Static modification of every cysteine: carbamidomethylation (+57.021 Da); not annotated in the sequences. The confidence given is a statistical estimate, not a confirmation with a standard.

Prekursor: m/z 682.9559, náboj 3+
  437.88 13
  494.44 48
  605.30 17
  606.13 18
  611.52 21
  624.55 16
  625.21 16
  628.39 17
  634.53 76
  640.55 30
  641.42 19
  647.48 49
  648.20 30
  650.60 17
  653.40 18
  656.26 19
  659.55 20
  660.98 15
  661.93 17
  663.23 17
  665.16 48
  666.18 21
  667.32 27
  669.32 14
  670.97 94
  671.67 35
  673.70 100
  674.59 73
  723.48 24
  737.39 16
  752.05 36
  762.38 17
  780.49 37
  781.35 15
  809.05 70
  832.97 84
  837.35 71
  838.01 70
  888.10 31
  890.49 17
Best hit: AGSGTGGGGGGGGDDIHSCPAFR 0.99
Mods: only the fixed ones
Calculated mass: 2045.8610 Da
Precursor error: -7.4 ppm
Bond coverage: 11 of 22
From protein: Glycosyl transferase CAP10 domain-containing protein (CHLRE_10g460250v5, A0A2K3DBU1)
Protein positions: 269-291
Taxon: Chlamydomonas reinhardtii
Order taken from the database: A1-G2, G10-D15, S18-R23
Peak identities: 737.39 [y6], 437.88 [y7 2+ +H], 494.44 [y8 2+ +I], 723.48 [y14 2+], 752.05 [y15 2+ +G], 780.49 [y16 2+ +G], 809.05 [y17 2+ +G], 837.35 [y18 2+ +G], 888.10 [y19 2+ +T], 611.52 [y20 3+ +G], 640.55 [y21 3+ +S], 656.26 [b17 2+], 659.55 [y22 3+ or b10]

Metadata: The sample is from Chlamydomonas reinhardtii. Protease for the digest: trypsin. Fragment tolerance: 0.5 m/z.